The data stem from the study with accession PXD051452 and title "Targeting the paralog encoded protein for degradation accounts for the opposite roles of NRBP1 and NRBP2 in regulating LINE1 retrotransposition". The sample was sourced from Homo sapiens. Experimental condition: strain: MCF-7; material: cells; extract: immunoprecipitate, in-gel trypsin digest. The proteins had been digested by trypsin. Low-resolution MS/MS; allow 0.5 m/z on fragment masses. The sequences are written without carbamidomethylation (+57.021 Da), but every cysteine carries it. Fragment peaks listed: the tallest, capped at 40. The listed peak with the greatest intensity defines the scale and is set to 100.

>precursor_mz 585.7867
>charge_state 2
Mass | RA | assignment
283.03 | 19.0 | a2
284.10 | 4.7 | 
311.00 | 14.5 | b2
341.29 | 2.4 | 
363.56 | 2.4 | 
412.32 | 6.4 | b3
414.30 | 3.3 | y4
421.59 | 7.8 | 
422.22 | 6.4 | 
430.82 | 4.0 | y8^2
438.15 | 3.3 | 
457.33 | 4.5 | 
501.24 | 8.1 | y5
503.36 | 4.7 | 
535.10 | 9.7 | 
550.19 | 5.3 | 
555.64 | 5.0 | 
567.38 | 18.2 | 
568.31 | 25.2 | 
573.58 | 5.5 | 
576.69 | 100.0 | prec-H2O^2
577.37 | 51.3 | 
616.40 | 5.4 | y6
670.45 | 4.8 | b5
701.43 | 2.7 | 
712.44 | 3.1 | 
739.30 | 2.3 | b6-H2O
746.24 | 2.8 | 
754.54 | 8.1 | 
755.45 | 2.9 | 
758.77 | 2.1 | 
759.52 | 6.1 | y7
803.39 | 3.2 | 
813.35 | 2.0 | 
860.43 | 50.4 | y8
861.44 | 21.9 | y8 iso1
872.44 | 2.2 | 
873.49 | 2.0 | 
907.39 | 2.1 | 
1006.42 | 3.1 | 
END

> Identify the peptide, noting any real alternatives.
* FYTE[Methyl]DSPGLK, probability 90%

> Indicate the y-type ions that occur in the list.
y4, y5, y6, y7 and y8.